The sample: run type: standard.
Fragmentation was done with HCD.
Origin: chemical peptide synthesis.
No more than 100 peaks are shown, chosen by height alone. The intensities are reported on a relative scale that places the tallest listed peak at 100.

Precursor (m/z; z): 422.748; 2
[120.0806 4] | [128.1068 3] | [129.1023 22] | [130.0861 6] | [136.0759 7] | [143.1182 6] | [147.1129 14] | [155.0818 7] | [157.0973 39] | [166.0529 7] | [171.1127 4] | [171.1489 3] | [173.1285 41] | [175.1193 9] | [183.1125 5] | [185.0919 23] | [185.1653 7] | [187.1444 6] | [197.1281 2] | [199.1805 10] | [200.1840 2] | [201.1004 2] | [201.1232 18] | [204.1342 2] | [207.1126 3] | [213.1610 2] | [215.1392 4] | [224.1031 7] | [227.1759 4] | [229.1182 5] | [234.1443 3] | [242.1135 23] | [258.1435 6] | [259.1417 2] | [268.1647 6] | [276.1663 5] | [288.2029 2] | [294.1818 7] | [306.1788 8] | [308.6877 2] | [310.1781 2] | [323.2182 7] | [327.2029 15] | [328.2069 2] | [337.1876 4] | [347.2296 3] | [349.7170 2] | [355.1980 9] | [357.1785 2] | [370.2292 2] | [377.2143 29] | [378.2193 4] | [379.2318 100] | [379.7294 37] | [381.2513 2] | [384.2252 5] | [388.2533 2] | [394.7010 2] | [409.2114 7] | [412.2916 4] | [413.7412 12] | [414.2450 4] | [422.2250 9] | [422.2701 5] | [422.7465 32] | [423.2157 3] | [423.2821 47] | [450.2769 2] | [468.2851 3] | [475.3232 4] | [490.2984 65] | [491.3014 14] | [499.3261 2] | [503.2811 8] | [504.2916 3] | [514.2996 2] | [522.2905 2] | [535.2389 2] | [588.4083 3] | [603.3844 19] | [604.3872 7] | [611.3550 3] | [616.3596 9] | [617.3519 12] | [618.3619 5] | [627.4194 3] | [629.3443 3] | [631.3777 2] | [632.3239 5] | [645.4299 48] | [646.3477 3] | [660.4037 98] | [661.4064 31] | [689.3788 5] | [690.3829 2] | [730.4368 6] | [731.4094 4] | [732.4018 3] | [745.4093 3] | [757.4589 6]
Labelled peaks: 143.1182 (int(GL-28)); 155.0818 (int(PG)); 157.0973 (a2); 171.1127 (int(GL)); 175.1193 (y1); 185.0919 (b2); 187.1444 (int(LT-28)); 197.1281 (int(LT-18)); 199.1805 (int(LL-28)); 200.1840 (int(LL-28) M+1); 215.1392 (int(LT)); 224.1031 (b3-18); 227.1759 (int(LL)); 242.1135 (b3); 259.1417 (y2-17); 268.1647 (int(PGL)); 276.1663 (y2); 327.2029 (a4); 328.2069 (a4 M+1); 337.1876 (b4-18); 355.1980 (b4); 370.2292 (y7-18(2+)); 377.2143 (y3); 378.2193 (y3 M+1); 379.2318 (y7(2+)); 381.2513 (int(PGLL)); 413.7412 (precursor-18(2+)); 414.2450 (precursor-18(2+) M+1); 422.7465 (precursor(2+)); 468.2851 (b5); 490.2984 (y4); 491.3014 (y4 M+1); 603.3844 (y5); 604.3872 (y5 M+1); 660.4037 (y6); 661.4064 (y6 M+1); 757.4589 (y7)
Interpretation: SPGLLTTR
Certainty: 99%
Close rivals: none
Modified residues: none
Elemental formula: C36H65N11O12
Backbone bonds with an ion: 7 of 7
Observed mass: 843.481 Da